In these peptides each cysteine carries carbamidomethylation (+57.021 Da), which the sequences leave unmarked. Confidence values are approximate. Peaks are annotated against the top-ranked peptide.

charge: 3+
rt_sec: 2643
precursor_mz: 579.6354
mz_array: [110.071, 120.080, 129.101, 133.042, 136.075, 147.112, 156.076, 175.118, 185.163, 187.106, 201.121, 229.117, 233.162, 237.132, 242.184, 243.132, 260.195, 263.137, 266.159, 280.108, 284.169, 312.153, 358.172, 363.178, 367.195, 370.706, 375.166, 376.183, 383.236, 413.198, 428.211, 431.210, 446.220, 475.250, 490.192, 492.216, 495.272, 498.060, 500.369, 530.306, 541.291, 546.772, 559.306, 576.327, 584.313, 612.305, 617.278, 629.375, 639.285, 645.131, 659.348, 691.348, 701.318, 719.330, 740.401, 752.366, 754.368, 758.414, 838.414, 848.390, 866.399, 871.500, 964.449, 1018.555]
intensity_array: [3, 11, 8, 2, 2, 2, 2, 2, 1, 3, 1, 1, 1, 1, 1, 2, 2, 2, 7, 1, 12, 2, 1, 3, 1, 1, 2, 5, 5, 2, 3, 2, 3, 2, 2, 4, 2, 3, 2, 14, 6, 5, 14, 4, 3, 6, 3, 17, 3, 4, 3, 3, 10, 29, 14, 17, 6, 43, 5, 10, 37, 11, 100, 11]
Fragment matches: 147.11 y1 | 284.17 y2 | 383.24 y3 | 530.31 y4 | 629.38 y5 | 758.41 y6 | 871.50 y7 | 1018.56 y8 | 754.37 y12²⁺ | 446.22 b4 | 559.31 b5 | 719.33 b6 | 866.40 b7 | 129.10 y1-H2O | 266.16 y2-H2O | 740.40 y6-H2O | 370.71 y6-H2O²⁺ | 428.21 b4-H2O | 541.29 b5-H2O | 701.32 b6-H2O | 848.39 b7-H2O | 201.12 int EV-CO | 229.12 int EV | 237.13 int VH | 243.13 int IE | 358.17 int EVF-H2O | 375.17 int TLC | 376.18 int EVF | 431.21 int TDTL | 475.25 int EVFV | 490.19 int DTLC | 110.07 H immonium | 120.08 F immonium | 133.04 C(cam) immonium
ID: KTDTLCFIEVFVHK (prob. 0.99)
Mods: only the fixed ones
Formula: C80H125N19O22S
Bonds covered: 11 of 13
Protein match: pyruvate decarboxylase (PPAR00522_LOCUS19080, A0A7S0VED7)
Probable co-eluting peptide: ESIMALKPDLFEGMR (3+), giving 175.12 y1 | 363.18 y3 | 492.22 y4 | 639.29 y5 | 752.37 y6 | 964.45 y8

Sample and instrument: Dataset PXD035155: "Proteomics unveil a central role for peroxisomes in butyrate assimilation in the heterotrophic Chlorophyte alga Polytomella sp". The origin of the sample is Polytomella sp. SAG 198.80. Conditions of this sample: strain: SAG 198.80; material: cells; medium: HAP medium with acetate (1 gC/L); time: exponential growth phase. Proteolysis: trypsin. Acquisition instrument: Q Exactive HF.